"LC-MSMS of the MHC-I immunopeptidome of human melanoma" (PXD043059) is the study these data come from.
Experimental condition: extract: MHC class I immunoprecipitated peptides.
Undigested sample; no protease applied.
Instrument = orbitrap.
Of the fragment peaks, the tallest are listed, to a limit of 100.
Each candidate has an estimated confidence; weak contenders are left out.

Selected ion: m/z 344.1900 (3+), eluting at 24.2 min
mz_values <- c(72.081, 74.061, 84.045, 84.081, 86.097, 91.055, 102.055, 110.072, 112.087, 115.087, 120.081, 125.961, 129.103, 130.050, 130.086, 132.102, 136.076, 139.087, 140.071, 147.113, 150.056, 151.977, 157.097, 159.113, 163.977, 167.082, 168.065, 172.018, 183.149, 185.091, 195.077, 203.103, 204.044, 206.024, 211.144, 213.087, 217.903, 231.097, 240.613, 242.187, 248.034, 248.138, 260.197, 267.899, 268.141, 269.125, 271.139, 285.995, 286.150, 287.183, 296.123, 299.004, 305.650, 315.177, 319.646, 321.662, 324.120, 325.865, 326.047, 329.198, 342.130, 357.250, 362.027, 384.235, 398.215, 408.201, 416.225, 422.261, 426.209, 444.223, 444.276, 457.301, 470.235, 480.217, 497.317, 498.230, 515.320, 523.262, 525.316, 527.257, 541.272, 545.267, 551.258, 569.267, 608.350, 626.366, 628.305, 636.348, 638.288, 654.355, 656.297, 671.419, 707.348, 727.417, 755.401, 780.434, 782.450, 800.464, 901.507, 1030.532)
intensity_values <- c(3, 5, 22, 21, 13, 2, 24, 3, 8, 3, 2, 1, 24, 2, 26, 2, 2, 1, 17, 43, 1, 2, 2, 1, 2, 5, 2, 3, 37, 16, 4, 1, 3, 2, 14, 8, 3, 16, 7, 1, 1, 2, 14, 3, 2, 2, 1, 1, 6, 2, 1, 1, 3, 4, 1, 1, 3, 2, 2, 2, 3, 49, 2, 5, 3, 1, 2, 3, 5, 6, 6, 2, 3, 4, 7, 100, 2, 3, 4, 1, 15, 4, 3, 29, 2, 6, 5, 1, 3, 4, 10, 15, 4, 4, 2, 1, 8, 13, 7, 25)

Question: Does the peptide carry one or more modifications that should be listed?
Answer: No reportable modification.

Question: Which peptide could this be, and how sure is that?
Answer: ETERASPIK (secure, 99%)

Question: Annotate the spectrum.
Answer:
y1(2+) 74.061
immonium E-H2O 84.045
immonium K-NH3 84.081
immonium L/I 86.097
a1 102.055
immonium R-NH3 112.087
y1-H2O 129.103
y1-NH3 130.086
y1 147.113
int. SP-CO 157.097
int. SP-H2O 167.082
int. PI-CO 183.149
int. SP 185.091
a2 203.103
int. PI 211.144
b2-H2O 213.087
b2 231.097
y2-H2O 242.187
y2 260.197
int. ER-H2O 268.141
int. ER 286.150
int. RAS 315.177
b3-H2O 342.130
y3 357.250
int. ERAS 444.223
b4-H2O 498.230
y5 515.320
b5-H2O 569.267
b6-H2O 656.297
y6 671.419
y7-H2O 782.450
y7 800.464
y8 901.507

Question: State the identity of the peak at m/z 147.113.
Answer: At m/z 147.113: y1, corresponding to the last residue (K), charge 1+.

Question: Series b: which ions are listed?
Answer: b2.